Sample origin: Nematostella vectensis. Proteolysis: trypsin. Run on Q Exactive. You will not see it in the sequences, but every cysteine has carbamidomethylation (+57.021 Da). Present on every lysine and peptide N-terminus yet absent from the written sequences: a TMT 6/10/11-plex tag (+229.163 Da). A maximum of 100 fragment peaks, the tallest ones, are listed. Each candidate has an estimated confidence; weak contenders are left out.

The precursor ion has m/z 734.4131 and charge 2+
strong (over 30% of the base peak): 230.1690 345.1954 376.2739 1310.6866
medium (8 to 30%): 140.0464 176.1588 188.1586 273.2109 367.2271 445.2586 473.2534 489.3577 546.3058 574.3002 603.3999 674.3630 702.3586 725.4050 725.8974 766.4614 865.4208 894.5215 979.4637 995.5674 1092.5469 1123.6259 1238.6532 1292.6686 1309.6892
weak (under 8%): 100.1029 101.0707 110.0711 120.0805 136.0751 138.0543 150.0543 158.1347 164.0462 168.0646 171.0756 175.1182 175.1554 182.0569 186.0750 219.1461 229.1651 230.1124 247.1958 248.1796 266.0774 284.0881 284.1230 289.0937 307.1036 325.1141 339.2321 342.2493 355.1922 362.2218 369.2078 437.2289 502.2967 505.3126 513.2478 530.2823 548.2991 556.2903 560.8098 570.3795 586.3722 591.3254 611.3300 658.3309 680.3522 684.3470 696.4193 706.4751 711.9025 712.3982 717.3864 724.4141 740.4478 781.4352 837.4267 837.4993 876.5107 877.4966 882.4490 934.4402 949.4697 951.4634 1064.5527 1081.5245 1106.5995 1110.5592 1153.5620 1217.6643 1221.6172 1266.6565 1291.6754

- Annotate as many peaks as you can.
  {"Imm-Q": 101.0707, "Imm-Y": 136.0751, "int(QT)": 230.1124, "cleaved tag": 230.1690, "b1": 345.1954, "y1": 376.2739, "a2": 445.2586, "b2": 473.2534, "y2": 489.3577, "a3": 546.3058, "b3-H2O": 556.2903, "b3": 574.3002, "y3-NH3": 586.3722, "y3": 603.3999, "a4": 674.3630, "b4-H2O": 684.3470, "b4": 702.3586, "prec-H2O++": 725.4050, "prec-NH3++": 725.8974, "y4": 766.4614, "a5": 837.4267, "b5": 865.4208, "y5-NH3": 877.4966, "y5": 894.5215, "a6": 951.4634, "b6": 979.4637, "y6": 995.5674, "a7": 1064.5527, "b7": 1092.5469, "y7-NH3": 1106.5995, "y7": 1123.6259}

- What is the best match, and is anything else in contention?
  DQTQYNLK
Certainty: 0.99

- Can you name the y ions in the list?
  y1, y2, y3, y4, y5, y6 and y7.

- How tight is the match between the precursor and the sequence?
  Error in ppm: -1.3 (calculated m/z 734.4140).